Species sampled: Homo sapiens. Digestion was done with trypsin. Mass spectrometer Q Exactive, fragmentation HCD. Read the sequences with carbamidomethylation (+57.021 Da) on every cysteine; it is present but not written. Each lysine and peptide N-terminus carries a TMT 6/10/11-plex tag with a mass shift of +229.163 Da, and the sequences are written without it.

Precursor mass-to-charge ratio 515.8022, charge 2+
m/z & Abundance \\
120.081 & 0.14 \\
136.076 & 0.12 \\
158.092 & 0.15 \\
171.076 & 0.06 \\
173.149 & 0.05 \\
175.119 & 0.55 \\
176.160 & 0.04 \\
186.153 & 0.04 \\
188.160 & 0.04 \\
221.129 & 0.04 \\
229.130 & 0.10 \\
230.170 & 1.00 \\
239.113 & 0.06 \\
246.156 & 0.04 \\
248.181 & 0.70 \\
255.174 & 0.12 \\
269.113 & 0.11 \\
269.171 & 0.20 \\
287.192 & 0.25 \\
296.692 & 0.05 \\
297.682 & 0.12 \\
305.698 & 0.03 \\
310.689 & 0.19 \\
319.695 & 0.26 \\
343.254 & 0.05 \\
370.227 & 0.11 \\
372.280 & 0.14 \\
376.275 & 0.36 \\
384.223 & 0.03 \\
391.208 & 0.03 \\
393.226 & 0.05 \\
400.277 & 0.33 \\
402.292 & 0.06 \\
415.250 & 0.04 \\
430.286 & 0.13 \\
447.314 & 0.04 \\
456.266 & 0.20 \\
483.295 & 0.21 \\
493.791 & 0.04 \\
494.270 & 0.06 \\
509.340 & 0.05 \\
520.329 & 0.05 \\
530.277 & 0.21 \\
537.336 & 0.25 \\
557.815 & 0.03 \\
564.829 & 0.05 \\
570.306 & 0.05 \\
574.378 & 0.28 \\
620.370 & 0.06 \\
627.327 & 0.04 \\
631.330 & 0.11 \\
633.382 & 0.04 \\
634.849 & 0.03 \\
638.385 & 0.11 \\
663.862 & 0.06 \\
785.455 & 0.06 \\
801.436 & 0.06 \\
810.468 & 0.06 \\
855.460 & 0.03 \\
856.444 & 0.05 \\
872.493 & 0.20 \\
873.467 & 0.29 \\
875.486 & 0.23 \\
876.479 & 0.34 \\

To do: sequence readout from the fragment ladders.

Precursor: m/z 515.8022; charge: 2+; neutral mass: 1029.590 Da.

With water plus a proton (19.018) as the starting point, the y ladder from the C-terminus reads:
y1 175.119: +156.101 = R
y2 246.156: +71.037 = A
y3 393.226: +147.070 = F
y4 494.270: +101.044 = T
y5 631.330: +137.060 = H
Remaining mass between the last y ion and MH+: 399.27 = a gap that fits A + V, or G + L/I, after taking off the terminal +229.16 (order open)

b series, N-terminal end first, starting from the mass of a proton (1.007):
b1 287.192: +286.185 = G with the terminal +229.16
b2 400.277: +113.085 = L/I
b3 537.336: +137.059 = H
b4 638.385: +101.049 = T
b5 785.455: +147.070 = F
From the end of the b ladder to the whole peptide (MH+, less water): 227.13 = a gap that fits A + R, or L/I + N, or Q + V (order open)

This spectrum was matched to GLHTFAR, which has a computed mass of 1029.592 Da. The mass differences alone cannot distinguish L from I.

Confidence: 99%
Peak labels:
ion	m/z
imm. F	120.081
y1-NH3	158.092
y1	175.119
y2-NH3	229.130
tag ion	230.170
y2	246.156
b1	287.192
b4-H2O 2+	310.689
b4 2+	319.695
a2	372.280
b5-H2O 2+	384.223
y3	393.226
b2	400.277
y4	494.270
a3	509.340
b3	537.336
b4-H2O	620.370
y5	631.330
b4	638.385
b5	785.455